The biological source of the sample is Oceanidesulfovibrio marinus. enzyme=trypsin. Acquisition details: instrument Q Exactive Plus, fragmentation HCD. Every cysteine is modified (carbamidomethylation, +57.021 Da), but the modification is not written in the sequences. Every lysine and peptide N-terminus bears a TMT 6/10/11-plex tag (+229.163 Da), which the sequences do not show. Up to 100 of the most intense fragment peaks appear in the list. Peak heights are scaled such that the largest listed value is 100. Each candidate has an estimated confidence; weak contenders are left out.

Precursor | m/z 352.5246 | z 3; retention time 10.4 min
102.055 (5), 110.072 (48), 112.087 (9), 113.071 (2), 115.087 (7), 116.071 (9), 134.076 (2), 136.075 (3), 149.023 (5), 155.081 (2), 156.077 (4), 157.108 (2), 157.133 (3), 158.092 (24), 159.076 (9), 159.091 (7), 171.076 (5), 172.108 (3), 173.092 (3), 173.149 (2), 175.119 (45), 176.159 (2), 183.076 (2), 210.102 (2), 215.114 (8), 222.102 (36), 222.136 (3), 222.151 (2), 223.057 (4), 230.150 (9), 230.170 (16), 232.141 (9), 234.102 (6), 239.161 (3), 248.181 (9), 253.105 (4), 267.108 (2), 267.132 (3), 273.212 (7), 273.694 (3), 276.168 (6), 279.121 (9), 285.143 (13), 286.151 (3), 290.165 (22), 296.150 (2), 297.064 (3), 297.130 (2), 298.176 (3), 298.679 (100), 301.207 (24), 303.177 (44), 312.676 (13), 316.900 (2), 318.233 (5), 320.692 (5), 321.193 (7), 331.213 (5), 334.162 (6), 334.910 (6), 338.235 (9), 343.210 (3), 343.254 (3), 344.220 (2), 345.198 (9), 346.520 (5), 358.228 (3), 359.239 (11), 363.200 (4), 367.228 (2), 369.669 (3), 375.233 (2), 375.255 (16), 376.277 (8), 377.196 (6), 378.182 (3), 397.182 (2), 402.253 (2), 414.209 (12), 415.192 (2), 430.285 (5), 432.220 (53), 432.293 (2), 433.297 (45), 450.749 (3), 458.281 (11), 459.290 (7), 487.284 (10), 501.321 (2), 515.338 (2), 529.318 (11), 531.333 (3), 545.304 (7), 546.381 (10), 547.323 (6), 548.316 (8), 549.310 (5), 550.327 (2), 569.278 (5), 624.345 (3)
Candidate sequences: {"AWHEAGR": "very high"}
Monoisotopic mass: 1054.5511 Da; Bond coverage: 6 of 6
Peak labels:
- y1, 175.119
- y2, 232.141
- y3, 303.177
- y4, 432.220
- y5, 569.278
- y5^2+, 285.143
- y6^2+, 378.182
- b1, 301.207
- b2, 487.284
- b3, 624.345
- b3^2+, 312.676
- b4^2+, 377.196
- y1-18, 157.108
- y1-17, 158.092
- y2-17, 215.114
- y3-17, 286.151
- y4-18, 414.209
- y4-17, 415.192
- y6-17^2+, 369.669
- a1, 273.212
- a2, 459.290
- p-18^3+, 346.520
- immonium E, 102.055
- immonium H, 110.072
- immonium R-17, 112.087
- immonium W, 159.091
- whole tag, 230.170